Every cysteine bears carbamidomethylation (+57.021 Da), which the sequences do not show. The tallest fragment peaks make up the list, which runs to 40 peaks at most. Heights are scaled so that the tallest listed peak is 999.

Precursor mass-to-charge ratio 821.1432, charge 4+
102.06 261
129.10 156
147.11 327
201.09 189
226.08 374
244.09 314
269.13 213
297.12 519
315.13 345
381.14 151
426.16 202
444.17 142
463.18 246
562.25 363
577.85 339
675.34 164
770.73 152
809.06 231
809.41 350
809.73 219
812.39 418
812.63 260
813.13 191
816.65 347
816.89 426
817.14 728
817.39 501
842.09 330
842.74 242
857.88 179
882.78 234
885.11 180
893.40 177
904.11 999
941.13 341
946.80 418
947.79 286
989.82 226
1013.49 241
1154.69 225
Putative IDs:
  ENAEQGEVDM[Oxidation]ESHRNANAEPAVQRTLLEK: 0.90
Elemental formula: C133H217N43O52S
Precursor mass error: +1.8 ppm
Protein: CD99 antigen (CD99, P14209)
Residues: 157-185
Organism: Homo sapiens
Order not shown by the fragments: E1-N2, M10-E19, P20-E28
Labelled peaks: {"a1": 102.06, "y1-H2O": 129.10, "y1": 147.11, "int. AE": 201.09, "b2-H2O": 226.08, "b2": 244.09, "b3-H2O": 297.12, "b3": 315.13, "b4-H2O": 426.16, "b4": 444.17, "y10++": 577.85, "y20+++": 770.73, "y21+++": 809.06, "prec-H2O++++": 816.65, "prec-NH3++++": 816.89, "prec-NH3++++ 13C": 817.14, "prec-NH3++++ 13C2": 817.39, "y22+++": 842.09, "y23+++": 885.11, "y24+++": 904.11, "y25+++": 946.80, "y26+++": 989.82, "y27+++": 1013.49, "y10": 1154.69}

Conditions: The sample under study is from Homo sapiens. Sample details: method: Q Exactive, LC-MS/MS. Digested with trypsin. Fragmentation technique: HCD.